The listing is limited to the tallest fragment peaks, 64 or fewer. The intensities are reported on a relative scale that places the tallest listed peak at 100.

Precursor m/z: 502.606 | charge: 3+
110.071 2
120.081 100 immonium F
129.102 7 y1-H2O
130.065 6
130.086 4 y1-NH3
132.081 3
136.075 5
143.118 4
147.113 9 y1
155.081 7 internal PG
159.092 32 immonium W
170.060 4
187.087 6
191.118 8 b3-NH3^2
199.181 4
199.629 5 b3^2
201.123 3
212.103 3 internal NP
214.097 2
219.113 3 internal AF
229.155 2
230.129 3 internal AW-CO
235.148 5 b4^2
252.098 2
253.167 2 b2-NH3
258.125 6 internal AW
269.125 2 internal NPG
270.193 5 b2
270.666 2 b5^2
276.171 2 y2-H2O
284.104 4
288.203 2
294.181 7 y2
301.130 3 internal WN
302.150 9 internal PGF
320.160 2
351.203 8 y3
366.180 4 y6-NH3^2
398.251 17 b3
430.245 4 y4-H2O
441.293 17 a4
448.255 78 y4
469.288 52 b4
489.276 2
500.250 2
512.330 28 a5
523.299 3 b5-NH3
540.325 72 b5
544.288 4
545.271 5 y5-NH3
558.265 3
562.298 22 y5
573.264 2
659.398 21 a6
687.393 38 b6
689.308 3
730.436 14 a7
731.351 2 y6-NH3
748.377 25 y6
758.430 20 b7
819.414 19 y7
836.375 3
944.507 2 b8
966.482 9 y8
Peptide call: RLQAAFAWNPGFK
Conf.: 99%
Modified residues: none
Elemental formula: C72H104N20O16
Matched intensity: 91%
Backbone bonds with an ion: 11 of 12
From protein: Diaminopimelate decarboxylase (lysA, A0A857DGJ6)
Position in protein: 38-50

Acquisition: Source organism: Dehalobacter restrictus. Sonication lysis, ultracentrifugation into soluble and membrane fractions, RapiGest, reduction/alkylation, Trypsin/LysC digestion, C18 stage tip; nanoLC C18 150 min gradient on Orbitrap Exploris 480, DDA top10 HCD. Digest: trypsin. The mass spectrometer used was Orbitrap Exploris 480, with HCD as the fragmentation method.